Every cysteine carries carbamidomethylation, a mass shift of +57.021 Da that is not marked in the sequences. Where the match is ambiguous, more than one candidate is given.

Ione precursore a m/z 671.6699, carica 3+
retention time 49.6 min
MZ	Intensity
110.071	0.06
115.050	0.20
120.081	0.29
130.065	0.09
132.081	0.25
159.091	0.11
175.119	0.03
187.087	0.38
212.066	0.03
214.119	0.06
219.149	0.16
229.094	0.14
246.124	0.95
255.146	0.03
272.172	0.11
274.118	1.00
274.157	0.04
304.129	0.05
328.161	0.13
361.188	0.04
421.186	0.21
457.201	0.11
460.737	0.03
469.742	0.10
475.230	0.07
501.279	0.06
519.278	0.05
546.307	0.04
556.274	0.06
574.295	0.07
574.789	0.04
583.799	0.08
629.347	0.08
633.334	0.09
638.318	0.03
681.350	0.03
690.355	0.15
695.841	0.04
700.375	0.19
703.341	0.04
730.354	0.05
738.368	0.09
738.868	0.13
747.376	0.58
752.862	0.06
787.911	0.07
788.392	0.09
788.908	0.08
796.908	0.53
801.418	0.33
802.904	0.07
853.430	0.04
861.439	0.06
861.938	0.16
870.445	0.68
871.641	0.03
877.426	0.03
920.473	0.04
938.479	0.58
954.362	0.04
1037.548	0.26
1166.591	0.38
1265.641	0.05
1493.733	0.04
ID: SWFVNNVEVHTAQTQPR [99%]
Formula: C89H133N27O27
Calculated mass: 2011.9864 Da
Error: +0.7 ppm
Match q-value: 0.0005
Precursor neutral mass: 2011.988 Da
Order not shown by the fragments: S1-W2, A12-Q13, T14-Q15
Peak identities: b_2 (274.118), a_2 (246.124), y_15++ (870.445), y_13++ (747.376), y_8 (938.479), y_14++ (796.908), y_10 (1166.591), y_7 (801.418), F immonium (120.081), y_9 (1037.548), b_3 (421.186), y_6 (700.375), y_15-NH3++ (861.938), y_12++ (690.355), int NN (229.094), y_13-NH3++ (738.868), int VNN (328.161), W immonium (159.091), y_2 (272.172), int NNVE (457.201), y_8++ (469.742), y_14-NH3++ (788.392), y_13-H2O++ (738.368), y_11++ (633.334), y_10++ (583.799), int FVNN (475.230), y_14-H2O++ (787.911), y_4 (501.279), H immonium (110.071), int VN (214.119), y_15-H2O++ (861.439), y_9++ (519.278), y_8-H2O (920.473), y_10-H2O++ (574.789), y_13 (1493.733), int FVN (361.188), y_8-H2O++ (460.737), y_2-NH3 (255.146), y_1 (175.119), y_12-H2O++ (681.350)

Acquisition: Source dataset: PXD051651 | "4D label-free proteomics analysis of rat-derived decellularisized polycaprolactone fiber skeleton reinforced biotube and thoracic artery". The sample was sourced from Rattus norvegicus. Recorded for this sample: material: decellularized polycaprolactone fiber reinforced biotube. The digest was prepared with trypsin. Instrument = Orbitrap Fusion; fragmentation = HCD.